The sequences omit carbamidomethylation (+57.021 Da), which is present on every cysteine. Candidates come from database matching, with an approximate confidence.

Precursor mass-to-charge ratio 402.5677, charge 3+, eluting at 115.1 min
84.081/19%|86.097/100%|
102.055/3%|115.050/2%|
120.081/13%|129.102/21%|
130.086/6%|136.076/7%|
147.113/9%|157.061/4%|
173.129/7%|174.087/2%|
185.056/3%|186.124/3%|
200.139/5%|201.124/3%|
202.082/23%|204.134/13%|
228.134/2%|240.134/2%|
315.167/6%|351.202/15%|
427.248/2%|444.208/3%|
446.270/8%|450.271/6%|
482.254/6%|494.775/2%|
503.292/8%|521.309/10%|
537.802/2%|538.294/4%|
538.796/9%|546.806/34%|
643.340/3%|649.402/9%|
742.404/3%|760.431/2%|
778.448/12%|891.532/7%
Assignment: ISNLEKAVFGK - confident
Theoretical neutral mass: 1204.6816 Da | Mass error: -0.3 ppm | Matched intensity: 90% | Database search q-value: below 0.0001 | Protein match: Cell cycle protein GpsB (gpsB, Q99U42) | Organism: Staphylococcus aureus
Peak identities:
immonium K-NH3: 84.081
immonium L/I: 86.097
immonium E: 102.055
immonium F: 120.081
y1-H2O: 129.102
y1-NH3: 130.086
y1: 147.113
a2: 173.129
internal-SN-CO: 174.087
y2-H2O: 186.124
internal-KA: 200.139
b2: 201.124
internal-SN: 202.082
y2: 204.134
internal-NL: 228.134
b3: 315.167
y3: 351.202
internal-SNLE: 444.208
y8²⁺: 446.270
y4: 450.271
y9-NH3²⁺: 494.775
y9²⁺: 503.292
y5: 521.309
y10-H2O²⁺: 537.802
y10-NH3²⁺: 538.294
y10²⁺: 546.806
y6: 649.402
y7-H2O: 760.431
y7: 778.448
y8: 891.532

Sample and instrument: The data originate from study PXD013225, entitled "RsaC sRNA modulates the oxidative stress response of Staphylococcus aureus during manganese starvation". Taxonomy: Staphylococcus aureus. The sample: material: cytoplasmic proteins; method: label-free nanoLC-MS/MS. Enzyme used for proteolysis: trypsin.